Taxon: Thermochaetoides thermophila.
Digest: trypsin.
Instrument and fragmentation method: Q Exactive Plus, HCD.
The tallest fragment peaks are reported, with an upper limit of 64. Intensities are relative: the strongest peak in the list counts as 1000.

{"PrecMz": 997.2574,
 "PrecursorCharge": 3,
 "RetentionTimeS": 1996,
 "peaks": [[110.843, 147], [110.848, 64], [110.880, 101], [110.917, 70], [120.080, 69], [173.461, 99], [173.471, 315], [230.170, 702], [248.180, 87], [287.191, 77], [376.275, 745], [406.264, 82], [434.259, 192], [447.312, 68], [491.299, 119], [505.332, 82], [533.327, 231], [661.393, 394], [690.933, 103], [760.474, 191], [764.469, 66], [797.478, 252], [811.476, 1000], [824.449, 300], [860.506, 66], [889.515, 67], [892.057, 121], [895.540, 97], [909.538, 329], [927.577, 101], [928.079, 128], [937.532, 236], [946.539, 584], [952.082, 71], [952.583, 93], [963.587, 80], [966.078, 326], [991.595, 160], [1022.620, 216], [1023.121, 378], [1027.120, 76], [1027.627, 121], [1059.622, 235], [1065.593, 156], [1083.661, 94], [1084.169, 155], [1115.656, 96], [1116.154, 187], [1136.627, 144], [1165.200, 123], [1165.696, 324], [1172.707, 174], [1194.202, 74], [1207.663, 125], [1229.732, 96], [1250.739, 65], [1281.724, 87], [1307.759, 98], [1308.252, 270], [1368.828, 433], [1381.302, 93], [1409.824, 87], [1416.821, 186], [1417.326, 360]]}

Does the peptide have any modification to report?
Yes, as follows: a TMT 6/10/11-plex tag on the N-terminus, a TMT 6/10/11-plex tag on K11 and a TMT 6/10/11-plex tag on K22.

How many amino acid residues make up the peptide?
Number of residues: 22.

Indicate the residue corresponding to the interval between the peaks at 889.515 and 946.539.
Subtraction gives 57.024, which matches the residue mass of glycine (G) (57.021).

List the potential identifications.
* (tmt)-GFVQYLQAAGK(tmt)PVLIGEVGLDK(tmt) [99%]

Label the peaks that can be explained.
811.476 [b11++]; 376.275 [y1]; 230.170 [intact tag]; 946.539 [y7]; 1368.828 [y11]; 1023.121 [b15++ iso1]; 909.538 [b13++]; 966.078 [b14++]; 824.449 [b5]; 1308.252 [b21++ iso1]; 937.532 [b6]; 1059.622 [y8]; 533.327 [b3]; 1022.620 [b15++]; 434.259 [b2]; 760.474 [y5]; 1116.154 [b17++ iso1]; 1172.707 [y9]; 1065.593 [b7]; 1084.169 [y17++ iso1]; 1136.627 [b8]; 928.079 [y14++ iso1]; 1207.663 [b9]; 1027.627 [y16++ iso1]; 892.057 [y13++]; 491.299 [y2]; 927.577 [y14++]; 1307.759 [b21++]; 1115.656 [b17++]; 1083.661 [y17++]; 406.264 [a2]; 505.332 [a3]; 287.191 [b1]; 1027.120 [y16++]; 120.080 [imm(F)]; 889.515 [y6]

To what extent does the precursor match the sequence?
Since the calculated m/z is 997.2613, the error works out to -3.9 ppm.

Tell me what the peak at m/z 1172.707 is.
m/z 1172.707: y9, the last 9 residues (LIGEVGLDK), charge 1+.